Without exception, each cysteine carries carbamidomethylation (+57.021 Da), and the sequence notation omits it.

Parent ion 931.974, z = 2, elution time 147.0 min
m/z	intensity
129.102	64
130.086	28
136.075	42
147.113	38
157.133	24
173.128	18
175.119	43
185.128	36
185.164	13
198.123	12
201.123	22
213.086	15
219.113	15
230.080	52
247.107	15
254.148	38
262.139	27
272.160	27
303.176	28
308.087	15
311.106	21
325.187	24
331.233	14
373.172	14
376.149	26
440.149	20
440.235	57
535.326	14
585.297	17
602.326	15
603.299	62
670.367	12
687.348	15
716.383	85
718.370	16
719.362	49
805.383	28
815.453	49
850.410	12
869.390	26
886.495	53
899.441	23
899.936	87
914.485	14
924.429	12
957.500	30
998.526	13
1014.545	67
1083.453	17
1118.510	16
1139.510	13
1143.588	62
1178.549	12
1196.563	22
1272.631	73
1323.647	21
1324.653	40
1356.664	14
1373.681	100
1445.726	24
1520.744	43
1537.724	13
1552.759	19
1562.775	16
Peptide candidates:
1) LASAFTEEQAVLYHQR	0.99
Modifications: none | Elemental formula: C83H127N23O26 | Monoisotopic mass: 1861.9323 Da | Intensity explained: 49% | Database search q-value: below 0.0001 | Protein match: Signal recognition particle subunit SRP68 (srp68, A7YYE9) | Protein positions: 188-203 | Organism: Danio rerio | Residues whose order the peaks leave open: L1-A2
Explained peaks: 136.075 is immonium Y, 157.133 is a2, 175.119 is y1, 185.128 is b2, 219.113 is int AF, 254.148 is b3-H2O, 272.160 is b3, 303.176 is y2, 325.187 is b4-H2O, 440.235 is y3, 603.299 is y4, 687.348 is y11(2+), 716.383 is y5, 815.453 is y6, 886.495 is y7, 1014.545 is y8, 1143.588 is y9, 1272.631 is y10, 1356.664 is y11-NH3, 1373.681 is y11, 1520.744 is y12

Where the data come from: Organism(s): Danio rerio. Recorded for this sample: material: whole brain homogenate. Proteolytic enzyme: trypsin. Data were collected on Q Exactive.